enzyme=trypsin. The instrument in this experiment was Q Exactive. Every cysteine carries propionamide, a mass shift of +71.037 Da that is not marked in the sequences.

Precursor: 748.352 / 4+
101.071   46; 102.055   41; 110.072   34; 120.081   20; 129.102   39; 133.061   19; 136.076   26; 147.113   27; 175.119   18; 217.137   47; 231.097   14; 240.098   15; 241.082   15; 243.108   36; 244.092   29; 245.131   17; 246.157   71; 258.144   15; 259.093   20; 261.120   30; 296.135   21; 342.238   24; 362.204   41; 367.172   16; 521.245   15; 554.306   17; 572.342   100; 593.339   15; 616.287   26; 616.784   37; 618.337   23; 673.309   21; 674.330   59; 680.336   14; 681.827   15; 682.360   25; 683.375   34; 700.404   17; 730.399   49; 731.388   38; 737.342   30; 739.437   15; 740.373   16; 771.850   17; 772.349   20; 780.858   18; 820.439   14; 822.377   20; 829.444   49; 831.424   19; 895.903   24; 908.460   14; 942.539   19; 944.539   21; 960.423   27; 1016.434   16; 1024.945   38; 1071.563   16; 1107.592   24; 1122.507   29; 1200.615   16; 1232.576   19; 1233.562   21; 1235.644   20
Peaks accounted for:
- 101.071: Imm-Q
- 102.055: Imm-E
- 110.072: Imm-H
- 129.102: y1-H2O
- 147.113: y1
- 258.144: y2-NH3
- 362.204: y3
- 572.342: y5
- 616.287: b11++
- 616.784: b11++ isotope
- 673.309: b12++
- 680.336: b6
- 683.375: y6-NH3
- 700.404: y6
- 737.342: b13++
- 771.850: b14-H2O++
- 772.349: b14-NH3++
- 780.858: b14++
- 822.377: b15-H2O++
- 829.444: y7
- 895.903: b16++
- 960.423: b17++
- 1016.434: b18-NH3++
- 1024.945: b18++
- 1071.563: y9
- 1200.615: y10
Likeliest peptide: KADDLHHGEIDNQSTEEEIEQPLSQK
Estimated confidence: 90%
Close rivals: none in contention
PTMs: none
Calculated mass: 2989.3901 Da
Intensity explained: 46%
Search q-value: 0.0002
Stretches of unproven order: K1-H6, H7-D11, T15-E16, P22-L23, S24-Q25